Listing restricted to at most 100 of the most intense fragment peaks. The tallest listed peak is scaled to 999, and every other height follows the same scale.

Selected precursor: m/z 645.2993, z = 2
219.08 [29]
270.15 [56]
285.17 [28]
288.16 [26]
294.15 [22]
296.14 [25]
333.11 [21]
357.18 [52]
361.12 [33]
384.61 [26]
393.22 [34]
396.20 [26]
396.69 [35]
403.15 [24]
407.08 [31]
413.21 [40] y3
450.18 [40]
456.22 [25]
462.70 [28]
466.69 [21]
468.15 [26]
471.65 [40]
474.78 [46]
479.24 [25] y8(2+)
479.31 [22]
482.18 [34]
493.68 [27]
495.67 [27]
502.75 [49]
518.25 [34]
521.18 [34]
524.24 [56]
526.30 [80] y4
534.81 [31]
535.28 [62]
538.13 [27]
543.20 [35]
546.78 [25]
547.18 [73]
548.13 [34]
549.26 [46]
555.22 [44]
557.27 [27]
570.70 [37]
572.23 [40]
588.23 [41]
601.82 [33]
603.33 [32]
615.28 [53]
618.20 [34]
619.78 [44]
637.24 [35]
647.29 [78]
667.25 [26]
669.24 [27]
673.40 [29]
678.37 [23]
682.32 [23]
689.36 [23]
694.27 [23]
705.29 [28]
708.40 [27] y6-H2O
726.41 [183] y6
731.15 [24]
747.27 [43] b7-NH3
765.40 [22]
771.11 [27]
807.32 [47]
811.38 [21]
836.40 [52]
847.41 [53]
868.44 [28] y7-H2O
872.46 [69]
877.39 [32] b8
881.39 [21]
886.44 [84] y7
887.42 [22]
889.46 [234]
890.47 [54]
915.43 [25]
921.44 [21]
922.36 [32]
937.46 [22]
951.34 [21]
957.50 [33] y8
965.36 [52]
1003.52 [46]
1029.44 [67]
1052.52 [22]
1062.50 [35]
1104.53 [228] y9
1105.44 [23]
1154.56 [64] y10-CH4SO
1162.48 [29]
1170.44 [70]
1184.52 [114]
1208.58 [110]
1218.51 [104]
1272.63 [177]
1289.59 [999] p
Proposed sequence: ANM[Oxidation]AC[Carbamidomethyl]SLIEHK [0.70]

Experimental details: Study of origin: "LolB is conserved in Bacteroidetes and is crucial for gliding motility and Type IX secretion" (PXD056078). Origin (species): Flavobacterium johnsoniae. Peptides were produced with trypsin as the protease. Instrument: timsTOF Pro.